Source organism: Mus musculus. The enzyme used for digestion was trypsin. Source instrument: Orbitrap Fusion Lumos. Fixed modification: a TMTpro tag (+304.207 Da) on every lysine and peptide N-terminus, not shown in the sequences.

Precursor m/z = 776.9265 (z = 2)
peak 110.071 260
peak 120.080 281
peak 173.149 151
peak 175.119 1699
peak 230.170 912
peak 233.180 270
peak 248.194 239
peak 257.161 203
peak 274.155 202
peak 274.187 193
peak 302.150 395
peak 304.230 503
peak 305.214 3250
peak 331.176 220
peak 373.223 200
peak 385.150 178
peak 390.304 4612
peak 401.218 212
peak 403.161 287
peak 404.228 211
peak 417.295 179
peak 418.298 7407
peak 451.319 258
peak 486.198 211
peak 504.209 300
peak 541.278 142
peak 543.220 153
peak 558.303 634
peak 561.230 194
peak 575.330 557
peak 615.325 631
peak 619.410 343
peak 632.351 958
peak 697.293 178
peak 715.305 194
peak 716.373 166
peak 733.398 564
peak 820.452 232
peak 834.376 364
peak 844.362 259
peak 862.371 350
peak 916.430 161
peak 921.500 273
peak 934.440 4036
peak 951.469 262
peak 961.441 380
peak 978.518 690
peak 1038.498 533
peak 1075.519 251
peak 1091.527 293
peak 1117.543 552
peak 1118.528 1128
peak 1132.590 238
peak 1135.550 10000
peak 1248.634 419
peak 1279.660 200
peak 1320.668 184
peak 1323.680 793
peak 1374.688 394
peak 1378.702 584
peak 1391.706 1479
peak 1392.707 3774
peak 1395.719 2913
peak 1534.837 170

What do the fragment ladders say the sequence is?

The precursor, m/z 776.9265 with charge state 2+, has neutral mass 1551.838 Da.

Take water plus a proton (19.018) as the start and read the y series from the C-terminus:
y1 175.119: +156.101 = R
y2 274.187: +99.068 = V
y 575.330: +301.143 = a gap (residues unknown)
y 632.351: +57.021 = G
y 733.398: +101.047 = T
y 951.469: +218.071 = possibly A + M(+15.99), or M + S
y 1038.498: +87.029 = S
y 1135.550: +97.052 = P
From the final y ion to the whole peptide (MH+): 417.30 = L/I with the terminal +304.21

Reading the b ions from the N-terminus, with a proton (1.007) as the start:
b1 418.298: +417.291 = L/I with the terminal +304.21
b 820.452: +402.154 = a gap (residues unknown)
b 921.500: +101.048 = T
b 978.518: +57.018 = G
b 1132.590: +154.072 = possibly G + P
b 1279.660: +147.070 = F
From: last b ion; to: whole peptide (MH+ - H2O); difference: 255.18 = possibly R + V

These singly charged ions give only part of the sequence: LPS[218.071 Da]TG[154.072 Da]FVR. Read L as L or I.

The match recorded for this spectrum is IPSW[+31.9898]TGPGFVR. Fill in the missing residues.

The gap of 218.071 is W[+31.9898], calculated 218.069.
The gap of 154.072 is PG, calculated 154.074.
Peptide mass: 1551.837 Da (calculated).

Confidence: 0.90
What each peak is: 120.080 Imm-F, 175.119 y1, 257.161 y2-NH3, 274.187 y2, 302.150 int PGF, 305.214 cleaved tag, 385.150 int PSW[+31.9898]-H2O, 390.304 a1, 401.218 int PGFV, 403.161 int PSW[+31.9898], 404.228 y3-NH3, 418.298 b1, 504.209 int PSW[+31.9898]T, 558.303 y5-NH3, 561.230 int PSW[+31.9898]TG, 575.330 y5, 615.325 y6-NH3, 632.351 y6, 716.373 y7-NH3, 733.398 y7, 820.452 b4, 921.500 b5, 934.440 y8-NH3, 951.469 y8, 978.518 b6, 1038.498 y9, 1117.543 y10-H2O, 1118.528 y10-NH3, 1132.590 b8, 1135.550 y10, 1279.660 b9